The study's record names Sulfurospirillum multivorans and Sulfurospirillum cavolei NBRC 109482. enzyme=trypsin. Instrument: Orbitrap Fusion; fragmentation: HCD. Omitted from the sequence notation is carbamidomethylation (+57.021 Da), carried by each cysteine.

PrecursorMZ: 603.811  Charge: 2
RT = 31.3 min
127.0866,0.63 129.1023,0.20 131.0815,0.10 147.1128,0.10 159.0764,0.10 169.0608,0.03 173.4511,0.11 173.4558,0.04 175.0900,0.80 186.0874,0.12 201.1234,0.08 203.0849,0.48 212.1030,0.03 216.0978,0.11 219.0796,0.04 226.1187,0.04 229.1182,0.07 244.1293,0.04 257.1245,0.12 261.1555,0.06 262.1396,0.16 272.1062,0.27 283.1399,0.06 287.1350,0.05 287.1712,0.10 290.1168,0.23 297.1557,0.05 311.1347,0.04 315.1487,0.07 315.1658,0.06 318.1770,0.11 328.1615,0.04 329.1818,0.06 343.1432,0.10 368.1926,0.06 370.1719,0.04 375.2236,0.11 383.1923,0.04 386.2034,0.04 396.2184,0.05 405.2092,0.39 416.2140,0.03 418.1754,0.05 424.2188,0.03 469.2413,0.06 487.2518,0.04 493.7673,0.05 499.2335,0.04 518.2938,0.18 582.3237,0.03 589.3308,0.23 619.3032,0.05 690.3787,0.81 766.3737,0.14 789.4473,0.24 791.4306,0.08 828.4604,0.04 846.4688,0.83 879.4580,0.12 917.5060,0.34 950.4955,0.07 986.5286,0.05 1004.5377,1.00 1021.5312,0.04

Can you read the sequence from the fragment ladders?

The 2+ precursor at m/z 603.811 corresponds to a neutral mass of 1205.607 Da.

We read the y series from the C-terminus, starting from water plus a proton (19.018):
y1 147.1128: +128.0950 = K
y2 261.1555: +114.0427 = N
y3 318.1770: +57.0215 = G
y4 405.2092: +87.0322 = S
y5 518.2938: +113.0846 = L/I
y6 589.3308: +71.0370 = A
y7 690.3787: +101.0479 = T
y8 789.4473: +99.0686 = V
y9 846.4688: +57.0215 = G
y10 917.5060: +71.0372 = A
y11 1004.5377: +87.0317 = S
Last y -> MH+ (whole peptide): 202.08 = a gap that could be A + M, or D + S, or T + T

b ladder, read from the N-terminal end, beginning with a proton (1.007):
b2 203.0849: +202.0776 = a gap that could be A + M, or D + S, or T + T
b3 290.1168: +87.0319 = S
b? 418.1754: +128.0586 = a gap that could be Q, or A + G

Partial sequence: [gap 202.0776]SAGVTALSGNK. Read L as L or I.

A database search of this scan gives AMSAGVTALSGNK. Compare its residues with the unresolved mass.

- AM: calculated 202.078, observed 202.0776
The peptide's calculated mass is 1205.607 Da.

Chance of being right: 0.99
Peaks accounted for: 129.1023: y(1)-H2O | 131.0815: internal SA-CO | 147.1128: y(1) | 159.0764: internal SA | 175.0900: a(2) | 201.1234: internal VT | 203.0849: b(2) | 216.0978: internal SAG | 219.0796: internal MS | 244.1293: y(2)-NH3 | 261.1555: y(2) | 272.1062: b(3)-H2O | 290.1168: b(3) | 315.1658: internal SAGV | 318.1770: y(3) | 329.1818: internal AGVT | 343.1432: b(4)-H2O | 405.2092: y(4) | 418.1754: b(5) | 493.7673: y(11)-H2O++ | 499.2335: b(6)-H2O | 518.2938: y(5) | 589.3308: y(6) | 690.3787: y(7) | 789.4473: y(8) | 828.4604: y(9)-H2O | 846.4688: y(9) | 917.5060: y(10) | 986.5286: y(11)-H2O | 1004.5377: y(11)